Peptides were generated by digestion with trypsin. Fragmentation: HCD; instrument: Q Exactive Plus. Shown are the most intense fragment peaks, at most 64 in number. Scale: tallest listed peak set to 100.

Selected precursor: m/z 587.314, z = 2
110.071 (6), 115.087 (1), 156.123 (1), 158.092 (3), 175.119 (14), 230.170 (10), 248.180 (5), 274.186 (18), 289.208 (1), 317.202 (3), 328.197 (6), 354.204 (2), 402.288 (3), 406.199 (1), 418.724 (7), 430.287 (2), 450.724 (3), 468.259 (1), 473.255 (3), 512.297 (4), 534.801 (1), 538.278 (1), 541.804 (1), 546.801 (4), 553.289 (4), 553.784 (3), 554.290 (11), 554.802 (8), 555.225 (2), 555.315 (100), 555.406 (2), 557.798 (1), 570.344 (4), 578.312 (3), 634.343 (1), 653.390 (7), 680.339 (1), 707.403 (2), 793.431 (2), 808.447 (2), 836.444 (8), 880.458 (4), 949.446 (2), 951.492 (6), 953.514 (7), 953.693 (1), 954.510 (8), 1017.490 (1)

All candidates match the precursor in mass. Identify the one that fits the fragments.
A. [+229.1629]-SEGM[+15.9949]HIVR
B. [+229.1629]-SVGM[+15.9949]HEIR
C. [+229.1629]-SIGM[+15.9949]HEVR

The answer is C, [+229.1629]-SIGM[+15.9949]HEVR. b and y ion matches: 4 for A, 2 for B and 6 for C.

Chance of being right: 0.99
Peak identities: 110.071: imm H; 158.092: y1-NH3; 175.119: y1; 230.170: cleaved tag; 274.186: y2; 289.208: a1; 317.202: b1; 402.288: a2; 430.287: b2; 450.724: b6^2+; 555.315: precursor-CH4SO^2+; 570.344: b4-CH4SO; 578.312: precursor-H2O^2+; 634.343: b4; 707.403: b5-CH4SO; 793.431: y7-CH4SO; 836.444: b6-CH4SO